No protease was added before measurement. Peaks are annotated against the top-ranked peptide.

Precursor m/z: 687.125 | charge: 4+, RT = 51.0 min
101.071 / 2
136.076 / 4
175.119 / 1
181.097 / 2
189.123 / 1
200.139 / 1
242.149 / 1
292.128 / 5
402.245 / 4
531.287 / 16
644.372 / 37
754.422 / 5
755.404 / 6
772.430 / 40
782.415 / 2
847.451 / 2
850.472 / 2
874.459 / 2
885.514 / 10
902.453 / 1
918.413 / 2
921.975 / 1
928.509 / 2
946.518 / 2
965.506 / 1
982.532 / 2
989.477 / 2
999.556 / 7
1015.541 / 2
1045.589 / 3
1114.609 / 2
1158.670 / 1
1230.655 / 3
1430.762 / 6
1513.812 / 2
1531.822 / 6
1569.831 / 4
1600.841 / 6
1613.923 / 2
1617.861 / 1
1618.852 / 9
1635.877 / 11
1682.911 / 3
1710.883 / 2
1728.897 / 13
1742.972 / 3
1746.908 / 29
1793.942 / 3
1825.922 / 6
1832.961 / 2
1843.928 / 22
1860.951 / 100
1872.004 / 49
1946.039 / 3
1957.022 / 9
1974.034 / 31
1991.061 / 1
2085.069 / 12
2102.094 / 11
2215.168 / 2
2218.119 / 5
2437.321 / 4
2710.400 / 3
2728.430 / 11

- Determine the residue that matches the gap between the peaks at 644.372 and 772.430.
  Observed 128.058, residue mass 128.059, matched to glutamine (Q).

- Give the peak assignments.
  175.119 y1, 402.245 y3, 531.287 y4, 644.372 y5, 772.430 y6, 885.514 y7, 999.556 y8, 1872.004 y16, 292.128 b2, 874.459 b7, 989.477 b8, 1230.655 b10, 1430.762 b12, 1531.822 b13, 1618.852 b14, 1746.908 b15, 1860.951 b16, 1974.034 b17, 2102.094 b18, 2215.168 b19, 754.422 y6-H2O, 755.404 y6-NH3, 982.532 y8-NH3, 2437.321 y21-NH3, 1513.812 b13-H2O, 1600.841 b14-H2O, 1728.897 b15-H2O, 1843.928 b16-NH3, 921.975 b16-H2O^2, 1957.022 b17-NH3, 2085.069 b18-NH3, 1832.961 a16, 1946.039 a17, 242.149 internal LQ, 101.071 Q immonium, 136.076 Y immonium

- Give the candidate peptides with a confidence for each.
  1) YQQQGRLDKLTVTSQNLQLENLR: 99%
Likely co-fragmented peptide: GGAPRAHLSVVLLRGEEELG (3+, m/z 687.38): 189.123 y2, 847.451 b9, 902.453 y8, 946.518 b10, 1015.541 y9, 1045.589 b11, 1114.609 y10, 1158.670 b12, 1613.923 b16, 1742.972 b17